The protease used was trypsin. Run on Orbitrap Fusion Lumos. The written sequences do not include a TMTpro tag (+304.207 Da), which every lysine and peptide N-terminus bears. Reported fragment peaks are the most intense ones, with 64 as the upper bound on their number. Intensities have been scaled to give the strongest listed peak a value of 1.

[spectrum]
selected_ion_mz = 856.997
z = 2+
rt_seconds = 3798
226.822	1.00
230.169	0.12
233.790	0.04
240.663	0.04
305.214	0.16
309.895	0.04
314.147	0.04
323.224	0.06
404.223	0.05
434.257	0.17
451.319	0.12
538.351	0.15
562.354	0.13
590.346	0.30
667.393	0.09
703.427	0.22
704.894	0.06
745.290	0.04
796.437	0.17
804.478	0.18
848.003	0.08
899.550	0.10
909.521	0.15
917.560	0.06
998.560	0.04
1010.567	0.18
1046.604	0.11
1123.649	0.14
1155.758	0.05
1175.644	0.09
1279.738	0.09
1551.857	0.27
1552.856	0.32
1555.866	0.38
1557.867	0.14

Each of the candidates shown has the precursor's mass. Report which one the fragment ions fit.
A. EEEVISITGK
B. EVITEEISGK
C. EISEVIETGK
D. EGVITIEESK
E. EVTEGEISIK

D, which is EGVITIEESK. The b and y ions that match come to 3 for A, 3 for B, 3 for C, 15 for D and 3 for E.

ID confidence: almost certain
Interpreted peaks: 451.32 [y1] | 538.35 [y2] | 667.39 [y3] | 796.44 [y4] | 909.52 [y5] | 1010.57 [y6] | 1123.65 [y7] | 1279.74 [y9] | 434.26 [b1] | 590.35 [b3] | 703.43 [b4] | 804.48 [b5] | 917.56 [b6] | 1046.60 [b7] | 1175.64 [b8] | 899.55 [b6-H2O] | 562.35 [a3] | 305.21 [intact tag]